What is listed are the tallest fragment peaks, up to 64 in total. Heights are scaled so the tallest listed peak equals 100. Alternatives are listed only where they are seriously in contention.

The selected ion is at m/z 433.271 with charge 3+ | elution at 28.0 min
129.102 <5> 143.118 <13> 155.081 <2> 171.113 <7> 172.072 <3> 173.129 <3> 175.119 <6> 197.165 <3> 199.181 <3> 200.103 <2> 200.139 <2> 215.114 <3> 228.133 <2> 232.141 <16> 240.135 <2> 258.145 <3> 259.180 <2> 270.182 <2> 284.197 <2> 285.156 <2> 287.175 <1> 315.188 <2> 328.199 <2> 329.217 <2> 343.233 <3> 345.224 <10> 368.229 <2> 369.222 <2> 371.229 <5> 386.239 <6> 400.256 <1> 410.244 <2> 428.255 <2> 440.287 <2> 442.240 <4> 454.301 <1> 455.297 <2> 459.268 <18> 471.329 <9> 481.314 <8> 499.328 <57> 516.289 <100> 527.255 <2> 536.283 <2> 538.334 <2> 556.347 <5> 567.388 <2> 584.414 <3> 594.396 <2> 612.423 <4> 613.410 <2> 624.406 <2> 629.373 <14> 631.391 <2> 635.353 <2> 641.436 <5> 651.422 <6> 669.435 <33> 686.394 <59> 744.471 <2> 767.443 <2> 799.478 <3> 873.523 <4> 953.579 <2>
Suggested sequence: KTVGIIGLGNIGR
Est. probability: 99%
Explained intensity: 85%; Measured neutral mass: 1296.791 Da; Stretches of unproven order: K1-V3
Explained peaks: int GI-CO = 143.118, int GI = 171.113, int GN = 172.072, y1 = 175.119, int NI-CO = 200.139, y2-NH3 = 215.114, int NI = 228.133, y2 = 232.141, int TVG-H2O = 240.135, int TVG = 258.145, int VGI = 270.182, int GII = 284.197, int LGN = 285.156, y6^2+ = 315.188, y3-NH3 = 328.199, b3 = 329.217, y3 = 345.224, b4-H2O = 368.229, int TVGI = 371.229, b4 = 386.239, y4-NH3 = 442.240, y4 = 459.268, a5 = 471.329, b5-H2O = 481.314, b5 = 499.328, y5 = 516.289, b6-H2O = 594.396, y6 = 629.373, a7 = 641.436, b7-H2O = 651.422, b7 = 669.435, y7 = 686.394, y8 = 799.478, b10 = 953.579

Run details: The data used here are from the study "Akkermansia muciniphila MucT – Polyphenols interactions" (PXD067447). The biological material was derived from Akkermansia muciniphila ATCC BAA-835. Experimental condition: strain: MucT (ATCC BAA-835); material: cells; medium: basal medium; treatment: vehicle control; time: 21 h. Digestion of the proteins employed trypsin. Instrument: Orbitrap Exploris 480; fragmentation: HCD.